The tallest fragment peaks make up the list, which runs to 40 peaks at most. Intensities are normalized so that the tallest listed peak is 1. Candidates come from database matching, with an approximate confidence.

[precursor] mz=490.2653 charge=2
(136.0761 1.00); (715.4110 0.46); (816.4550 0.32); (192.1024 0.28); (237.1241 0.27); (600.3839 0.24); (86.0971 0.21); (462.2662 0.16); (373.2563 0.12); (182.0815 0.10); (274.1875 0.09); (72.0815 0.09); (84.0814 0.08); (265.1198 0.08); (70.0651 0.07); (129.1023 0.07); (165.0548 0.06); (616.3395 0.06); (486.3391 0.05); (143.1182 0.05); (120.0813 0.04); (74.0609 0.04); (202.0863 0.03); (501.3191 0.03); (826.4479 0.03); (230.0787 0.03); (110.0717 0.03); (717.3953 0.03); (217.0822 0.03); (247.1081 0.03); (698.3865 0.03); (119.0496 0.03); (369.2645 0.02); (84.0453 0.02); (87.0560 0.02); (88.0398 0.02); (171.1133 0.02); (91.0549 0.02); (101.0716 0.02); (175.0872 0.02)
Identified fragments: y2+ at 274.1875, y3+ at 373.2563, y4+ at 486.3391, y5+ at 600.3839, y6+ at 715.4110, y7+ at 816.4550, b2+ at 265.1198, y6-NH3+ at 698.3865, b2-H2O+ at 247.1081, a2+ at 237.1241, internal TD at 217.0822, internal DN at 230.0787, internal LVR at 369.2645, imm(V) at 72.0815, imm(T) at 74.0609, imm(L/I) at 86.0971, imm(N) at 87.0560, imm(D) at 88.0398, imm(Y) at 136.0761
Peptide matches:
1. YTDNLVRV, probability 99%
Precursor mass error: +2.7 ppm | Matched intensity: 72% | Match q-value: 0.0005 | From protein: Small ribosomal subunit protein RACK1 (RACK1, P63244) | Species: Homo sapiens | Neutral mass: 978.516 Da | Residues whose order the peaks leave open: R7-V8

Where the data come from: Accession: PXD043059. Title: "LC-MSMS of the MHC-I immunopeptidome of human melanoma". Biological source: Homo sapiens. Experimental condition: extract: MHC class I immunoprecipitated peptides. Protease: none. These spectra were measured on orbitrap.